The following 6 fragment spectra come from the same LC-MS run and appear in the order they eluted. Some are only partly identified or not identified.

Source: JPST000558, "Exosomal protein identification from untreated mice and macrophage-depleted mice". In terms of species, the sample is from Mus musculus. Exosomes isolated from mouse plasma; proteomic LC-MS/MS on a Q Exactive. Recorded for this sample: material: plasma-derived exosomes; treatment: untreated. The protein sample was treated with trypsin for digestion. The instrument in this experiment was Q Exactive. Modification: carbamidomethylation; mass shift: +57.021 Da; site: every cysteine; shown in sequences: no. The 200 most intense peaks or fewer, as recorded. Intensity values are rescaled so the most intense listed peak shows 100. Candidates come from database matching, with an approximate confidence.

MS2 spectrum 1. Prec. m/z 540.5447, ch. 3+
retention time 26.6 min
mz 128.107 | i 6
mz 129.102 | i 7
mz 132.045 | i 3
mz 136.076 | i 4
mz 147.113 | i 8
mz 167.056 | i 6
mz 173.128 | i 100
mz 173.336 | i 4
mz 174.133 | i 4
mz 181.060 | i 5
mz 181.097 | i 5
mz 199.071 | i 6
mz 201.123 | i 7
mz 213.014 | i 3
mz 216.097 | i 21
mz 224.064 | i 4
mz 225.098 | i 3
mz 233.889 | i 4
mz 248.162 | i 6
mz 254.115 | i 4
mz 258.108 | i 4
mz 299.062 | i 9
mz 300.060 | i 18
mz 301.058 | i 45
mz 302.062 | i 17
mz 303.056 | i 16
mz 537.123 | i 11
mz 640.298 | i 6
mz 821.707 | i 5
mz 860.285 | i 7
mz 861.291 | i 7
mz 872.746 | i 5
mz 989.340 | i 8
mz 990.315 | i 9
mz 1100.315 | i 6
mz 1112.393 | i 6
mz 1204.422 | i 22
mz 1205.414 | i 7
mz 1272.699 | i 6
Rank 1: unassigned
Observed mass: 1618.612 Da

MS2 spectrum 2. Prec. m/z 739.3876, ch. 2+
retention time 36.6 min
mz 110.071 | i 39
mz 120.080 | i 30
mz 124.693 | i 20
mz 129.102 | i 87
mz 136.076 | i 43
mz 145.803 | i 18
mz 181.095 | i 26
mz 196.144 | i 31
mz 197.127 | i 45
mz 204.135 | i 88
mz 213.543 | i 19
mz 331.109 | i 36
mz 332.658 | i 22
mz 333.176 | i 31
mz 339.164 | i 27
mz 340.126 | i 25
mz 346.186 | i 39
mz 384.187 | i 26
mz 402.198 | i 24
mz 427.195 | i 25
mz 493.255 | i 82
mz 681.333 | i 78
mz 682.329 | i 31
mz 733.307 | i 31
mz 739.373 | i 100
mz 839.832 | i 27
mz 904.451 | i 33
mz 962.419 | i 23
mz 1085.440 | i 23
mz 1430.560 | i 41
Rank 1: KGTDFQLNQLEGK
Confidence: 0.90
Elemental formula: C64H104N18O22; Precursor error: +2.3 ppm; Observed mass: 1476.761 Da
What each peak is:
y2	204.14
y3	333.18
b4	402.20
b6 2+	339.16
b8	904.45
y1-H2O	129.10
b4-H2O	384.19
imm F	120.08

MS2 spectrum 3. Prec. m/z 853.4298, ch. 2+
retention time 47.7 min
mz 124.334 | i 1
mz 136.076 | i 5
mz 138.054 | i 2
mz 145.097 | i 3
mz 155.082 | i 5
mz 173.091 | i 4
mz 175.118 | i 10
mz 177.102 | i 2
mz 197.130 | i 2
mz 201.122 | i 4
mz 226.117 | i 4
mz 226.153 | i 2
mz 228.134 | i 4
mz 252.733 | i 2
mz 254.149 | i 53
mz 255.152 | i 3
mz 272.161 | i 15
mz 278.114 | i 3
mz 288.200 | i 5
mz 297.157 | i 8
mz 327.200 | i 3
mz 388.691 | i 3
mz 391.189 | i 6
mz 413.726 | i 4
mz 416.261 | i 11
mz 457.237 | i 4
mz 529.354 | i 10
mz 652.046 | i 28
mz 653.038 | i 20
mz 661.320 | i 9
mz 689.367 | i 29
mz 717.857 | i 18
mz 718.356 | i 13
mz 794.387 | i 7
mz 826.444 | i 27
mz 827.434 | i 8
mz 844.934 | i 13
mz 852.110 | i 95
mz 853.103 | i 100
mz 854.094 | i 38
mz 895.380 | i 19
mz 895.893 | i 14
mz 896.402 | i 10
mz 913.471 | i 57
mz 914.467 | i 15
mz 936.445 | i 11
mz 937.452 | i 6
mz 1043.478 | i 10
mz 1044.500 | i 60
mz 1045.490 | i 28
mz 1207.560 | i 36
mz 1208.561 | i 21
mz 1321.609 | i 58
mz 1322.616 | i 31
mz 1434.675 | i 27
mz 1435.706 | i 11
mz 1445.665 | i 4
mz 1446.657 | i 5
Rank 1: ATVLNYMSHCIQIR
Confidence: 0.99
Elemental formula: C73H120N22O21S2; Precursor error: +0.6 ppm; Observed mass: 1704.845 Da
What each peak is:
y1	175.12
y2	288.20
y3	416.26
y4	529.35
y5	689.37
y6	826.44
y7	913.47
y7 2+	457.24
y8	1044.50
y9	1207.56
y10	1321.61
y10 2+	661.32
y11	1434.68
y11 2+	717.86
b2	173.09
b3	272.16
b2-H2O	155.08
b3-H2O	254.15
a2	145.10
int(TV)	201.12
int(LN)	228.13
int(NY)	278.11
int(VLN)	327.20
imm Y	136.08
b3-H2O M+1	255.15
y11 2+ M+1	718.36
y7 M+1	914.47
y9 M+1	1208.56
y10 M+1	1322.62

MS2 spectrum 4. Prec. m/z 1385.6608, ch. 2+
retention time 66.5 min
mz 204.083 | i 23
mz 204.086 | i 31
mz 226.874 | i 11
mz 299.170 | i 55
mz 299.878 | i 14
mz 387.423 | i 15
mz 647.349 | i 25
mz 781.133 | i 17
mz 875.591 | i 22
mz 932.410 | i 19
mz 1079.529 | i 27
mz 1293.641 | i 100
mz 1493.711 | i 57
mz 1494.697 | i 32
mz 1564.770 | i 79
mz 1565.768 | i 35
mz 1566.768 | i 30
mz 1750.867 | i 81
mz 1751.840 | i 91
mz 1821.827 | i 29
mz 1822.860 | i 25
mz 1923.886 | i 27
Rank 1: NALFCLETAWASISQSQESHVYTK
Confidence: 0.60
Observed mass: 2769.307 Da
What each peak is:
y5	647.35
y13	1493.71
y15	1750.87
b3	299.17
b14	1564.77
b8-NH3	932.41
b14 M+1	1565.77
b14 M+2	1566.77

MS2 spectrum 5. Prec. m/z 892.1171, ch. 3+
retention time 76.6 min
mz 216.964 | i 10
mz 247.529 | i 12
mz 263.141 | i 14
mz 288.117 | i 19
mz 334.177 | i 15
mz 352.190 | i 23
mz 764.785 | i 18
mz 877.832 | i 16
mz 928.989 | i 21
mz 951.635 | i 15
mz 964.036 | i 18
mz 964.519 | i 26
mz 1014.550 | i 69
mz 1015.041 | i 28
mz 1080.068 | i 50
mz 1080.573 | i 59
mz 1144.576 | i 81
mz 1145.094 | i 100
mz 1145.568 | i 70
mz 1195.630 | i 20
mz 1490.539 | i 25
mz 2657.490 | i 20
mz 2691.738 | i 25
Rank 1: no confident match
Observed mass: 2673.329 Da

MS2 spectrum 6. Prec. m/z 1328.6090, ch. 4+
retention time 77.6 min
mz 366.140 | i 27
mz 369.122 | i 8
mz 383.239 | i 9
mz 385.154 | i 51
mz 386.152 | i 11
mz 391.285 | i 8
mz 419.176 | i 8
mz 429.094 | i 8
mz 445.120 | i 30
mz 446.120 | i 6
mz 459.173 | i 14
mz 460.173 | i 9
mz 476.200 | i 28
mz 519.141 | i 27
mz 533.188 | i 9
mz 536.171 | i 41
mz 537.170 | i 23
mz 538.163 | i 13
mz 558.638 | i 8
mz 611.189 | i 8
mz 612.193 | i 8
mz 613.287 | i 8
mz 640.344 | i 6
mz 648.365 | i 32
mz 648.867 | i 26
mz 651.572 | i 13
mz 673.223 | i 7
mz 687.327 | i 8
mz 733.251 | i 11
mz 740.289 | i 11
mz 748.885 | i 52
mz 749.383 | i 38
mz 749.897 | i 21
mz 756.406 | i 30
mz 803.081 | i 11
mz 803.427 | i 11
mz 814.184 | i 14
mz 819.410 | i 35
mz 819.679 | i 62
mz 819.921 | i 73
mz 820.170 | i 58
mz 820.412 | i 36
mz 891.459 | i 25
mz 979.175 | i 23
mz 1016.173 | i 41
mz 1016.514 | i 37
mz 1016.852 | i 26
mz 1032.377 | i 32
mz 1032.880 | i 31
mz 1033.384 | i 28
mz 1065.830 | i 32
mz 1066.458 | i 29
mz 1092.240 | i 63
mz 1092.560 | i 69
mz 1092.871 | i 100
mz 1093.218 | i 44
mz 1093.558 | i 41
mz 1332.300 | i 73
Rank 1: unidentified
Observed mass: 5310.407 Da